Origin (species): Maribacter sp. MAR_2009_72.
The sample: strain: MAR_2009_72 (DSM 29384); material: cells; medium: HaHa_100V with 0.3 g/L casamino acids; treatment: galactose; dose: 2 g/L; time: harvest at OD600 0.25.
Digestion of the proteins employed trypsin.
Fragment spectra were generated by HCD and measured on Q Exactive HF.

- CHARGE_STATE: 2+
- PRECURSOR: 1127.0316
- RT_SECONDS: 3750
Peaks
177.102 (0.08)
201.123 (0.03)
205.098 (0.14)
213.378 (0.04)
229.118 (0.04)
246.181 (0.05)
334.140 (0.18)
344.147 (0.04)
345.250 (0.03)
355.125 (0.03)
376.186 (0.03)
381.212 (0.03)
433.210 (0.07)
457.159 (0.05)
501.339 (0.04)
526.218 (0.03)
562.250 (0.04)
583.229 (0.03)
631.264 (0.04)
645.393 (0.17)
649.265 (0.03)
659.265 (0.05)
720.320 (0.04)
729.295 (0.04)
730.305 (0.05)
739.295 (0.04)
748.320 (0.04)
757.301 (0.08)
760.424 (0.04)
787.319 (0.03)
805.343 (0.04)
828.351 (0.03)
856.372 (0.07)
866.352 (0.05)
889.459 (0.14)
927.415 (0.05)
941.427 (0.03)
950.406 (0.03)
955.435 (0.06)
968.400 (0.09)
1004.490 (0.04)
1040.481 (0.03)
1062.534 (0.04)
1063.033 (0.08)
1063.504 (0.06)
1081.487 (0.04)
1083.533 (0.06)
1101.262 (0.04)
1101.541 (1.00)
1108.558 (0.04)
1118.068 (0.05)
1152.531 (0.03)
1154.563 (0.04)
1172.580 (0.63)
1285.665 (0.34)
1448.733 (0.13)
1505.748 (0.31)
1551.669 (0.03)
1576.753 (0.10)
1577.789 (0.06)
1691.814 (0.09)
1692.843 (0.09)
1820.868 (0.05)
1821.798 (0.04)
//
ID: GFEVEDAGYLAPDEDGSGVVVK, probability 99%
Modified residues: none; Theoretical neutral mass: 2252.0485 Da; Precursor mass error: +0.1 ppm; Cleavages seen: 16 of 21; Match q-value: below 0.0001; Neutral mass: 2252.049 Da
Identified fragments:
ion	m/z
a2	177.102
EV-28 internal	201.123
b2	205.098
EV internal	229.118
y2	246.181
b3	334.140
VED internal	344.147
y3	345.250
FEV internal	376.186
b4	433.210
PDED internal	457.159
y5	501.339
b5	562.250
y7	645.393
b6-18	659.265
a7	720.320
b7-18	730.305
b7	748.320
y8	760.424
b8-18	787.319
b8	805.343
y9	889.459
b9	968.400
y10	1004.490
b10	1081.487
y11-18	1083.533
y11	1101.541
b11	1152.531
y12-18	1154.563
y12	1172.580
y13	1285.665
y14	1448.733
y15	1505.748
y17	1691.814
y18	1820.868